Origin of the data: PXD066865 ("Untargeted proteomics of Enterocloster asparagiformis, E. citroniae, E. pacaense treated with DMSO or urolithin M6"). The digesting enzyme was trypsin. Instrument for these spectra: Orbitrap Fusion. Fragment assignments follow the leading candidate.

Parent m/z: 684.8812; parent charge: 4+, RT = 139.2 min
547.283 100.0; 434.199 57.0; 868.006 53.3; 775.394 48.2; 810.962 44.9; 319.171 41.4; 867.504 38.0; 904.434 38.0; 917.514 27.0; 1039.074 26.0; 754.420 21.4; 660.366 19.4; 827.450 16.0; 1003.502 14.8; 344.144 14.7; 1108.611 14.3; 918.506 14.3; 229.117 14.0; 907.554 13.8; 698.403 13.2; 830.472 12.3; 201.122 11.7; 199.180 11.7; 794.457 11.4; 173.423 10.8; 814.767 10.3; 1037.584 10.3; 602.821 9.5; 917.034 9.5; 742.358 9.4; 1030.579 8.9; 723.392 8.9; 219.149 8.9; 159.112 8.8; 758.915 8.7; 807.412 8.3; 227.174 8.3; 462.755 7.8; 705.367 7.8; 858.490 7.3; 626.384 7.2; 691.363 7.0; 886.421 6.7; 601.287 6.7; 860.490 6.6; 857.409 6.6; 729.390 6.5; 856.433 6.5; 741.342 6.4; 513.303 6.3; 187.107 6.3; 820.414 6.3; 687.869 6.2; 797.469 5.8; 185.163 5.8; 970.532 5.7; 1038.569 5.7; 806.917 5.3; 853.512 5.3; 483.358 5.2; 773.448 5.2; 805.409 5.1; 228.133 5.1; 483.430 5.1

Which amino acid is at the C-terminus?
R, that is, arginine.

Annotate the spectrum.
319.171 y3
434.199 y4
547.283 y5
660.366 y6
775.394 y7
904.434 y8
1003.502 y9
227.174 b2
698.403 b6
827.450 b7
462.755 b8 2+
1037.584 b9
754.420 b14 2+
810.962 b15 2+
867.504 b16 2+
917.034 b17 2+
1039.074 b19 2+
886.421 y8-H2O
199.180 a2
201.122 internal DL-CO
229.117 internal DL
344.144 internal DLD
868.006 b16 2+ isotope

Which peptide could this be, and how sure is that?
ILKDLDEPLAGKDVLIVEDIIDSGR (very strong, 99%)

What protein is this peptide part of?
Hypoxanthine phosphoribosyltransferase (hpt, A0A3E2V3F9, Enterocloster citroniae), residues 80 to 104; it is shared, with other genes numbering 1.

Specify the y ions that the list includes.
y3, y4, y5, y6, y7, y8 and y9.

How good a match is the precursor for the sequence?
The theoretical m/z is 684.8812, which gives an error of 0.0 ppm.

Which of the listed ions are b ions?
b2, b6, b7, b8, b9, b14, b15, b16, b17 and b19.